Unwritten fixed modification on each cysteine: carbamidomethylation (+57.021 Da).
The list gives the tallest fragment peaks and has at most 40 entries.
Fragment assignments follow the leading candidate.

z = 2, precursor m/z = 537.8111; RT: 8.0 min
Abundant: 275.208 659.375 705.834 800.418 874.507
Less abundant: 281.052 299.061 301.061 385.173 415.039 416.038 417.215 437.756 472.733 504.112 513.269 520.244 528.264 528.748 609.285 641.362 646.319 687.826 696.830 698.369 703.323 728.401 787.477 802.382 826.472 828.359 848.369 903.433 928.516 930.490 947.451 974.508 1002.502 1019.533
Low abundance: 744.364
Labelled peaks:
- 275.208: y2
- 659.375: y6
- 787.477: y7
- 874.507: y8
- 437.756: y8^2+
- 800.418: b8
- 928.516: b9
- 641.362: y6-H2O
- 385.173: internal-PTAD
- 513.269: internal-PTADK
Leading candidate: SLSKPTADKK, 99%
Modifications: none | Molecular formula: C46H83N13O16 | Theoretical neutral mass: 1073.6081 Da | Share of listed intensity explained: 35% | Bonds covered: 5 of 9 | Organism: Myxococcus xanthus | Precursor neutral mass: 1073.608 Da | Order not shown by the fragments: S1-L2, P5-D8

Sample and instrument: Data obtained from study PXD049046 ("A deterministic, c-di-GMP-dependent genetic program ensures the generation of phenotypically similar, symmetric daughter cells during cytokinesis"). This one is from Myxococcus xanthus. Proteolysis: trypsin. Run on Orbitrap Exploris 480, fragmented with HCD.